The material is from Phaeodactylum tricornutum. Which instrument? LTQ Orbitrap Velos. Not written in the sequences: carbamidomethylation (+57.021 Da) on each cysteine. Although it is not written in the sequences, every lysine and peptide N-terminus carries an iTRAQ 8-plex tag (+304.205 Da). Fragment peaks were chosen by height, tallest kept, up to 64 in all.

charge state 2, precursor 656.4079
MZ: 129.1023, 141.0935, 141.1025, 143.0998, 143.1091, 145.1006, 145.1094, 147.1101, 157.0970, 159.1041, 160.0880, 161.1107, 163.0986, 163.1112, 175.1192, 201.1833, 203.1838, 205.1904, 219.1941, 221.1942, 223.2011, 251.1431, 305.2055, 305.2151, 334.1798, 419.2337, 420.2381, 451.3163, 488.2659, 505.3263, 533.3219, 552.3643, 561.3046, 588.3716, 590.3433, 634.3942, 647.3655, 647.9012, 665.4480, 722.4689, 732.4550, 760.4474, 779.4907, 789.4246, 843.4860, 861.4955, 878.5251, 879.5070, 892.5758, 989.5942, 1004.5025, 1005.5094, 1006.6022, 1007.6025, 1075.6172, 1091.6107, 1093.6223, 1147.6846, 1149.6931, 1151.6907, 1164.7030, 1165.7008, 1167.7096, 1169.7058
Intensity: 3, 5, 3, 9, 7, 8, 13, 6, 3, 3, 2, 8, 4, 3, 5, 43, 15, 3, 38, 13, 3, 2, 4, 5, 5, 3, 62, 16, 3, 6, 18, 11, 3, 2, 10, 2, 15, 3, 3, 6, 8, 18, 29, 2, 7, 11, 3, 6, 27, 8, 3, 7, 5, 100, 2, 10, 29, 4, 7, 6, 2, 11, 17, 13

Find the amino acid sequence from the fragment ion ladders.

The precursor sits at m/z 656.4079 with charge 2+, so the neutral mass is 1310.801 Da.

y series | from C-terminus | start H2O + H+ (19.018):
y1 451.3163: +432.2985 = K(+304.21)
y2 552.3643: +101.0480 = T
y3 665.4480: +113.0837 = L/I
y4 722.4689: +57.0209 = G
y5 779.4907: +57.0218 = G
y6 892.5758: +113.0851 = L/I
Taking the last y ion from MH+ leaves 419.23 = D with the terminal +304.21

The b ladder begins at 1.007 (a proton) and is read from the N-terminus:
b1 420.2381: +419.2308 = D with the terminal +304.21
b2 533.3219: +113.0838 = L/I
b3 590.3433: +57.0214 = G
b4 647.3655: +57.0222 = G
b5 760.4474: +113.0819 = L/I
b6 861.4955: +101.0481 = T
Step from the last b ion to MH+ less water: 432.30 = K(+304.21)

The peptide comes out as DIGGLTK, calculated mass 1310.802 Da. The masses do not tell L from I, so that choice is not read from the ladders.

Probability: 99%
Interpreted peaks: 420.2381 b1, 779.4907 y5, 892.5758 y6, 533.3219 b2, 760.4474 b5, 451.3163 y1, 647.3655 b4, 552.3643 y2, 861.4955 b6, 590.3433 b3, 732.4550 a5, 843.4860 b6-H2O, 505.3263 a2, 722.4689 y4, 305.2151 intact tag, 665.4480 y3